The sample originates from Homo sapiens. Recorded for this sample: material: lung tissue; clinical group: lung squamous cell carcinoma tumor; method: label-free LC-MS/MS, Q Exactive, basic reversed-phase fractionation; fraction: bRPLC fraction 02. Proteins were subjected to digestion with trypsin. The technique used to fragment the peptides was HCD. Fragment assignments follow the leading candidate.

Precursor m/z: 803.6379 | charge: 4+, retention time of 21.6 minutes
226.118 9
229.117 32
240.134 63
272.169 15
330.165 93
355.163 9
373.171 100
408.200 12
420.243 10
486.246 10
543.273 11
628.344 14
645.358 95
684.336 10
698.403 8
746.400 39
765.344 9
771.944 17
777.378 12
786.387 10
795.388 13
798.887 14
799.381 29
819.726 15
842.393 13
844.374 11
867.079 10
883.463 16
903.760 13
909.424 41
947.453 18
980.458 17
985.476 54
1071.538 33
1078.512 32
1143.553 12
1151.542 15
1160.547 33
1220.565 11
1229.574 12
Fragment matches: 420.243 (y4+), 645.358 (y6+ +PQ), 746.400 (y7+ +T), 883.463 (y8+ +H), 1071.538 (y10+ +ST), 798.887 (y15++), 842.393 (y16++ +S), 1078.512 (y21++), 909.424 (y27+++), 985.476 (y29+++ +DL), 373.171 (b3+ +[Carbamyl]-TID), 543.273 (b5+ +LG), 684.336 (y13-NH3++), 1151.542 (y22-NH3++), 240.134 (b2-H2O+), 355.163 (b3-H2O+), 799.381 (prec-NH3++++), 226.118 (int. PQ), 229.117 (int. ID)
Interpretation: [Carbamyl]-TIDLGAAAHYTGDKASPDQNASTHTPQSSVK
Confidence: good, 90%
Elemental formula: C134H211N41O51 | Neutral mass: 3210.522 Da